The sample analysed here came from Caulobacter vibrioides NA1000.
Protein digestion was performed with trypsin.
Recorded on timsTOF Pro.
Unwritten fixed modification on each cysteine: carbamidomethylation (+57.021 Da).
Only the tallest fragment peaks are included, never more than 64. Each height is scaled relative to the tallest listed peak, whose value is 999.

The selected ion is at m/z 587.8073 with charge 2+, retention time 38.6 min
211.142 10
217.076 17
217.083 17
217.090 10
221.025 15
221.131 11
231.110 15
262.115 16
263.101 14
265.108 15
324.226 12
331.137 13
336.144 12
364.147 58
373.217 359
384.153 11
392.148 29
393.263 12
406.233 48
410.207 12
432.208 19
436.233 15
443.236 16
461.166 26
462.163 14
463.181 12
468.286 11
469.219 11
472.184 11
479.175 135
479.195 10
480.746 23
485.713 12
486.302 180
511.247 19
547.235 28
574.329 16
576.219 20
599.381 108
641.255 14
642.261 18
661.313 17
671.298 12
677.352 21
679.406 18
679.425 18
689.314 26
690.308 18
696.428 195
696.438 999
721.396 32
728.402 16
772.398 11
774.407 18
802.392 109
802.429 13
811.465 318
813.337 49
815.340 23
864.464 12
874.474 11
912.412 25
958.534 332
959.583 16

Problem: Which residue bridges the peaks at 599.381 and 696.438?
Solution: Subtraction gives 97.057, which matches the residue mass of proline (P) (97.053).

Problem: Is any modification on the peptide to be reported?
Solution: None to report.

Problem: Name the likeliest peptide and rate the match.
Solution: SEFDPLLPTR
Chance of being right: 0.99

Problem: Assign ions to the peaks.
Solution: 211.142: int(PL), 217.083: b2, 263.101: int(FD), 324.226: int(PLL), 364.147: b3, 373.217: y3, 406.233: y7^2+, 461.166: b4-H2O, 468.286: y4-H2O, 479.175: b4, 486.302: y4, 576.219: b5, 599.381: y5, 661.313: a6, 671.298: b6-H2O, 679.406: y6-NH3, 689.314: b6, 696.438: y6, 802.392: b7, 811.465: y7, 958.534: y8

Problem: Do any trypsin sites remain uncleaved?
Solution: It has none.

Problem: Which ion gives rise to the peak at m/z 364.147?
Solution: Assignment for m/z 364.147: b3, i.e. the first 3 residues (SEF), charge 1+.

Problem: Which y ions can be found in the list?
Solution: y3, y4, y5, y6, y7 and y8.